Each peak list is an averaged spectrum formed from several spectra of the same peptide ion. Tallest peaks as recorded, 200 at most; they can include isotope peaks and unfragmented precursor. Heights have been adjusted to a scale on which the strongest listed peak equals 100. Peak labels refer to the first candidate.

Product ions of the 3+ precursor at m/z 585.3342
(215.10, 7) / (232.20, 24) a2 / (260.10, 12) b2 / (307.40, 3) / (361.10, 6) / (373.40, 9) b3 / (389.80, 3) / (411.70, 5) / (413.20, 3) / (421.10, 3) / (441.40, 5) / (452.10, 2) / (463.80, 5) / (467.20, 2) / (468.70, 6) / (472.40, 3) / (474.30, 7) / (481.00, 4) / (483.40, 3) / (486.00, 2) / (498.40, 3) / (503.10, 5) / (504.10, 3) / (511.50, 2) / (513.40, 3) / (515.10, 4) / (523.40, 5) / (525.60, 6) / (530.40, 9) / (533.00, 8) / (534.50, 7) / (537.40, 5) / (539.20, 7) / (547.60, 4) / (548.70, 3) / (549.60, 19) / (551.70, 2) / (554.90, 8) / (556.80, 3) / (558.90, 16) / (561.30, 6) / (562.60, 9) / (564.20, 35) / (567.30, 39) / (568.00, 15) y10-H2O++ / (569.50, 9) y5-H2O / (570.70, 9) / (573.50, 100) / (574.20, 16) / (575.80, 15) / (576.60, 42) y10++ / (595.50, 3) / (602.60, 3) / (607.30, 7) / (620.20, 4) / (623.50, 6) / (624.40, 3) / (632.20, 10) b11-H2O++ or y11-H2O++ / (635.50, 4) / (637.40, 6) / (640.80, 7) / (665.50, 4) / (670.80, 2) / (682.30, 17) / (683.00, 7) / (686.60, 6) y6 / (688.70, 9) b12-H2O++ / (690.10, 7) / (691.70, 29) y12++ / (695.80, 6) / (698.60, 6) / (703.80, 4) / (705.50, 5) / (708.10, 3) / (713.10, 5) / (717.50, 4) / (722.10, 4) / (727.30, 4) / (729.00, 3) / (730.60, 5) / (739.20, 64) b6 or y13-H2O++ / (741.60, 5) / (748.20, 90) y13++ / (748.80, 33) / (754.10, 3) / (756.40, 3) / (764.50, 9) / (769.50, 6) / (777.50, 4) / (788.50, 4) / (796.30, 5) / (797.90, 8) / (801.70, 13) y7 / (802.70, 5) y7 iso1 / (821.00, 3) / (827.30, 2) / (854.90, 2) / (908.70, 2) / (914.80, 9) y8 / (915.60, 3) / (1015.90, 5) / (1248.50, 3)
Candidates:
1. C(+57.02)VLTQHTLDVLLLTK (99%)
Molecular formula: C78H136N20O23S
Bond coverage: 6 of 14
Protein: Probable nucleolar pre-ribosomal-associated protein 2 (urb2, Q09804)
Protein positions: 222-236
Species: Schizosaccharomyces pombe
Order not shown by the fragments: C1-V2, T4-Q5, H6-T7, V10-K15

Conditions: The sample originates from Schizosaccharomyces pombe. For these spectra the fragmentation method was CID. Fragments were measured at unit resolution, so match them within 0.5 m/z.